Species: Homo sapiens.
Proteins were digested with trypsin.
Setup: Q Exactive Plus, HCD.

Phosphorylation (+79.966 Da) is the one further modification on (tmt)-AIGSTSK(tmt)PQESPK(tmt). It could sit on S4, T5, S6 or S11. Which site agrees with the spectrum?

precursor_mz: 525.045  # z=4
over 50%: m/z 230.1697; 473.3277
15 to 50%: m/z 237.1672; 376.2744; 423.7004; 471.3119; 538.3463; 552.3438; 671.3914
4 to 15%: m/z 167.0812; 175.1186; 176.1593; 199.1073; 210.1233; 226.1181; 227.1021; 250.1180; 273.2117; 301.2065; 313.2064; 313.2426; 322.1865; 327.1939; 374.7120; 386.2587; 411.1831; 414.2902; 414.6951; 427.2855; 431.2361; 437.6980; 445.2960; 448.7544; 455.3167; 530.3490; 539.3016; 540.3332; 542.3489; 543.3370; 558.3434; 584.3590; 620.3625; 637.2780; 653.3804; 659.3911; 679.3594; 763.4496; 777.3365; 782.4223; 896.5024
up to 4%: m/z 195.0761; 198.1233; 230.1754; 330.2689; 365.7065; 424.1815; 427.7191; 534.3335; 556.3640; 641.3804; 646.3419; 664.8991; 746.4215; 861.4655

The modification is located at S11, i.e. (tmt)-AIGSTSK(tmt)PQES(ph)PK(tmt). Agreement with b7++ at 552.3438, b9++ at 664.8991 and b6 at 746.4215 is found for S11 but not for S6. S11 fits b7++ at 552.3438, b5 at 659.3911 and b9++ at 664.8991; the alternative, T5, fails to. S11 accounts for b7++ at 552.3438, b4 at 558.3434 and b5 at 659.3911, which S4 cannot do.

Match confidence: 0.99
Annotated peaks: 376.2744 y1, 473.3277 y2, 237.1672 y2++, 301.2065 b1, 414.2902 b2, 471.3119 b3, 558.3434 b4, 659.3911 b5, 746.4215 b6, 552.3438 b7++, 664.8991 b9++, 455.3167 y2-H2O, 542.3489 y3-H3PO4, 671.3914 y4-H3PO4, 896.5024 y6-H3PO4, 448.7544 y6-H3PO4++, 540.3332 b4-H2O, 641.3804 b5-H2O, 543.3370 b7-H2O++, 273.2117 a1, 530.3490 a4, 198.1233 internal-PQ-CO, 226.1181 internal-PQ, 427.2855 internal-SK(tmt)-H2O, 445.2960 internal-SK(tmt), 230.1697 intact tag